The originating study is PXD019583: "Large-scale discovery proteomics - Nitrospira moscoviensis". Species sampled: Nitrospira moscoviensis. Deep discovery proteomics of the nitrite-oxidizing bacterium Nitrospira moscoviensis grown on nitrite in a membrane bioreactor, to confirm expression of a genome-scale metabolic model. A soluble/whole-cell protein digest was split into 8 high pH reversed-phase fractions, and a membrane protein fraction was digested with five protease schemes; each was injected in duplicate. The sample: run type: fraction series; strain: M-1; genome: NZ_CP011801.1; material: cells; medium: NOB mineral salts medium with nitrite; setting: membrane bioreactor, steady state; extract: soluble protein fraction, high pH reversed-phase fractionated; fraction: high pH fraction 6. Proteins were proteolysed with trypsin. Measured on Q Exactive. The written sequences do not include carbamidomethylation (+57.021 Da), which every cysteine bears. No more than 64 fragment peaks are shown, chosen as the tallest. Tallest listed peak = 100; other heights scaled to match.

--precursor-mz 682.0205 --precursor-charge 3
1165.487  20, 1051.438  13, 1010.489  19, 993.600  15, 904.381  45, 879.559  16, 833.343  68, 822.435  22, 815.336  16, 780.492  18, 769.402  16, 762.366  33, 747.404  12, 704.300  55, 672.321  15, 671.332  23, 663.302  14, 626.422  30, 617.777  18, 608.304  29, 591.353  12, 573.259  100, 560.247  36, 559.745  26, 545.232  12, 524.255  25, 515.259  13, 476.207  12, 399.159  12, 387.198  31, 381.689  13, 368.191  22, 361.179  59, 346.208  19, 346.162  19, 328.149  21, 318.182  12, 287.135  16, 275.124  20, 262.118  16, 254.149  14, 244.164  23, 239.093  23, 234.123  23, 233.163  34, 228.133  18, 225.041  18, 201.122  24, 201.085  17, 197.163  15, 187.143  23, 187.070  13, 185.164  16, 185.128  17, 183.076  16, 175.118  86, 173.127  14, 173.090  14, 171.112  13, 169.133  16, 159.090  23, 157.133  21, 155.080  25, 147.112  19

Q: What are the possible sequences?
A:
- KILASLPGVNFAEMPDADR, probability 99%

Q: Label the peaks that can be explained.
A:
* 175.118 = y(1)
* 361.179 = y(3)
* 476.207 = y(4)
* 573.259 = y(5)
* 287.135 = y(5)²⁺
* 704.300 = y(6)
* 833.343 = y(7)
* 904.381 = y(8)
* 1051.438 = y(9)
* 1165.487 = y(10)
* 626.422 = b(6)
* 780.492 = b(8)
* 879.559 = b(9)
* 993.600 = b(10)
* 815.336 = y(7)-H2O
* 169.133 = b(3)-H2O²⁺
* 254.149 = int PGV
* 368.191 = int PGVN
* 515.259 = int PGVNF

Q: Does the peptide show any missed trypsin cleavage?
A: 1; cleavage was missed after K1.

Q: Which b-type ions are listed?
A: b6, b8, b9 and b10.

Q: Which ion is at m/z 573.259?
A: That's y(5) at m/z 573.259, in other words the last 5 residues (PDADR), charge 1+.